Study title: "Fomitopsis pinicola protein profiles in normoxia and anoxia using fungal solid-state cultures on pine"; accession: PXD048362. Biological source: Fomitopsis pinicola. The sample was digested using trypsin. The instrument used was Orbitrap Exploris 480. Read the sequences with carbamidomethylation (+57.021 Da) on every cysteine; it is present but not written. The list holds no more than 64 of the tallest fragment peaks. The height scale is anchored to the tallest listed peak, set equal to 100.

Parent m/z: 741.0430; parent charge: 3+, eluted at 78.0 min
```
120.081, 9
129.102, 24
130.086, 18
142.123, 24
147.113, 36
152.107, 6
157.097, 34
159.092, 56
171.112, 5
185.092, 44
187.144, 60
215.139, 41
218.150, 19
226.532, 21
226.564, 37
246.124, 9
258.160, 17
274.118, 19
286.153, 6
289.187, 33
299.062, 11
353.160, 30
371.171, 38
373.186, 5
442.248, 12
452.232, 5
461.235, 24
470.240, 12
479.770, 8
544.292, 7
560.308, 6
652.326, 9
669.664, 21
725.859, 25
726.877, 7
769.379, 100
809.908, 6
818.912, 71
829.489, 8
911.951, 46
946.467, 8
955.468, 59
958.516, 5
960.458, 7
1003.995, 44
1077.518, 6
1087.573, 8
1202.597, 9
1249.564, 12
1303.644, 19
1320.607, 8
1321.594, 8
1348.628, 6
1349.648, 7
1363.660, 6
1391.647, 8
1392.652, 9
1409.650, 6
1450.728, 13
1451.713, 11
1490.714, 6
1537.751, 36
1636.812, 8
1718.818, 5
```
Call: ITPSWVSFTDEERLVGDAAK, confident, 99%
PTMs: none
Elemental formula: C99H153N25O33
Explained intensity: 81%
Cleavages seen: 16 of 19
Protein match: non-chaperonin molecular chaperone ATPase (FOMPIDRAFT_1054958, S8DPM8)
Order not fixed by the main ion series: I1-T2, R13-L14, G16-D17
Peak identities:
- 120.081: Imm-F
- 129.102: y1-H2O
- 130.086: y1-NH3
- 147.113: y1
- 157.097: VG internal
- 159.092: Imm-W
- 185.092: PS internal
- 187.144: a2
- 215.139: b2
- 218.150: y2
- 246.124: SW-CO internal
- 258.160: WV-CO internal
- 274.118: SW internal
- 286.153: WV internal
- 289.187: y3
- 353.160: PSW-H2O internal
- 371.171: PSW internal
- 373.186: SWV internal
- 461.235: y5
- 470.240: PSWV internal
- 479.770: y9++
- 544.292: y10++
- 560.308: y6
- 652.326: y12++
- 669.664: y18+++
- 725.859: y13++
- 769.379: y14++
- 809.908: y15-H2O++
- 818.912: y15++
- 829.489: y8
- 911.951: y16++
- 946.467: y17-H2O++
- 955.468: y17++
- 1003.995: y18++
- 1087.573: y10
- 1202.597: y11
- 1303.644: y12
- 1450.728: y13
- 1537.751: y14
- 1636.812: y15